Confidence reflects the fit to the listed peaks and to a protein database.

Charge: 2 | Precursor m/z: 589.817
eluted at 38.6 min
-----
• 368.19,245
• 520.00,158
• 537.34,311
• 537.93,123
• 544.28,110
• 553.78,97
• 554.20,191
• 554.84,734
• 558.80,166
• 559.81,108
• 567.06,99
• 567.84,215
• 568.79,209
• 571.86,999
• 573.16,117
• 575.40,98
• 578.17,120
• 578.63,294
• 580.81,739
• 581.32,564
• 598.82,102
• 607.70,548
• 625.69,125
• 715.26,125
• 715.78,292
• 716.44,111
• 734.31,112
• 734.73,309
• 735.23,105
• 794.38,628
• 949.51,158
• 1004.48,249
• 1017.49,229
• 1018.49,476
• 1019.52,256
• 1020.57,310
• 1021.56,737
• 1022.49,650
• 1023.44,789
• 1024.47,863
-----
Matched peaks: 368.19 = y3-NH3; 580.81 = parent-H2O(2+); 794.38 = b5; 1004.48 = b7
Match: [+304.2071]-SNC[+57.0215]GAPLR
Confidence in the match: 0.35
Competing matches: nothing close
Observed mass: 1177.619 Da

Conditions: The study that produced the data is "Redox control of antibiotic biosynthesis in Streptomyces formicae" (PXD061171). The specimen is from Streptomyces formicae. Protein digestion was performed with trypsin. Precursors were fragmented using CID; instrument: Orbitrap Eclipse. Fragment tolerance: 0.5 m/z.